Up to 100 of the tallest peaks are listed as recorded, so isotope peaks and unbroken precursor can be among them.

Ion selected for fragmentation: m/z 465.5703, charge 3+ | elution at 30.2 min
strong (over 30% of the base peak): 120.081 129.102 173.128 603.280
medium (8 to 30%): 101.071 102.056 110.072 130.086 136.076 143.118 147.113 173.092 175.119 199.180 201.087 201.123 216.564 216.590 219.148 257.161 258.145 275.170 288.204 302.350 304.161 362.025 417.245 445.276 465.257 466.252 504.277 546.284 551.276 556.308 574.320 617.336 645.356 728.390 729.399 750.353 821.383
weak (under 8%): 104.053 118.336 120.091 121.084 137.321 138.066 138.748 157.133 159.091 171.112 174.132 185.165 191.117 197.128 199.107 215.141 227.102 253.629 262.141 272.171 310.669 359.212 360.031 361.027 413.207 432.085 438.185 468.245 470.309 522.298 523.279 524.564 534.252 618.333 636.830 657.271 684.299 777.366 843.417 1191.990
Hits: {"KMVEDFAEGLQK": "99%"}
PTMs: none; Theoretical neutral mass: 1393.6912 Da; Cleavages seen: 7 of 11; Observed mass: 1393.689 Da
Matched peaks: y1 147.113 | y2 275.170 | y4 445.276 | y5 574.320 | y6 645.356 | b3 359.212 | b5 603.280 | b6 750.353 | b7 821.383 | y1-H2O 129.102 | y1-NH3 130.086 | y2-H2O 257.161 | y2-NH3 258.145 | y5-H2O 556.308 | imm Q 101.071 | imm E 102.056 | imm M 104.053 | imm F 120.081 | imm F iso1 121.084

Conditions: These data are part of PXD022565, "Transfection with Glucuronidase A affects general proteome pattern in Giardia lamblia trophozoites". The sample was obtained from Giardia duodenalis assemblage B. Conditions of this sample: strain: WBC6; material: trophozoites; genotype: wild type (untransfected); medium: modified TYI-S-33. Proteolytic enzyme: trypsin. The instrument in this experiment was Q Exactive HF; ions were fragmented by HCD.